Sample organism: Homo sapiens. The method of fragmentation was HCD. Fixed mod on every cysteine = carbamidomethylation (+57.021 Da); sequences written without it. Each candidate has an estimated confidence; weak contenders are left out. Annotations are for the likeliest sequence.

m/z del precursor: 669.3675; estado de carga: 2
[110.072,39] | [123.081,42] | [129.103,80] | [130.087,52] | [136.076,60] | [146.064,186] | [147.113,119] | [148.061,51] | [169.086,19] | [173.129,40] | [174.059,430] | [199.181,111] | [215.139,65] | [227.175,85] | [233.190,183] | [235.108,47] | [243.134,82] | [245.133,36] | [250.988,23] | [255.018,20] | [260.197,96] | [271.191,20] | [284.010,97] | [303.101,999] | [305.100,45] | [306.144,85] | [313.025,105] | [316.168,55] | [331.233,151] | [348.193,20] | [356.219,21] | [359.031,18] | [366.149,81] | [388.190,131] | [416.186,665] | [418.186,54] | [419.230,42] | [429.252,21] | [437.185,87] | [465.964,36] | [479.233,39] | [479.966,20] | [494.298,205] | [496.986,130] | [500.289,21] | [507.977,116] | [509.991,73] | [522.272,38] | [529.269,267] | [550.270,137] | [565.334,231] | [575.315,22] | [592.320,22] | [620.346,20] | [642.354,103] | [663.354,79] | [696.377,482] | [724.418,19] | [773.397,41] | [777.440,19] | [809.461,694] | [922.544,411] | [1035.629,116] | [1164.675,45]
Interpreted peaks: 303.101 (b2+), 809.461 (y7+), 416.186 (b3+), 696.377 (y6+), 174.059 (b1+), 922.544 (y8+), 529.269 (b4+), 565.334 (y5+), 494.298 (y4+), 146.064 (a1+), 331.233 (y3+), 388.190 (a3+), 147.113 (y1+), 1035.629 (y9+), 199.181 (internal LL-CO), 642.354 (b5+), 260.197 (y2+), 437.185 (internal MAYA), 306.144 (internal AYA), 227.175 (internal LL), 243.134 (internal EL), 366.149 (internal MAY), 129.103 (y1-H2O+), 215.139 (internal EL-CO), 136.076 (imm(Y)), 316.168 (internal IMA), 130.087 (y1-NH3+), 235.108 (internal AY), 1164.675 (y10+), 419.230 (internal AYAL), 773.397 (b6+), 479.233 (internal IMAY), 245.133 (internal IM), 429.252 (internal LIMA), 356.219 (internal ELL), 348.193 (internal YAL)
What it could be:
1. [+42.0106]-MELLIMAYALK [0.99]
Modified residues: acetylation on the N-terminus | Monoisotopic mass: 1336.7135 Da | Precursor error: +5.2 ppm | Intensity explained: 81% | Cleavages seen: 10 of 10 | Protein: Phosphoribosyl pyrophosphate synthase-associated protein 1 (PRPSAP1, Q14558) | Organism: Homo sapiens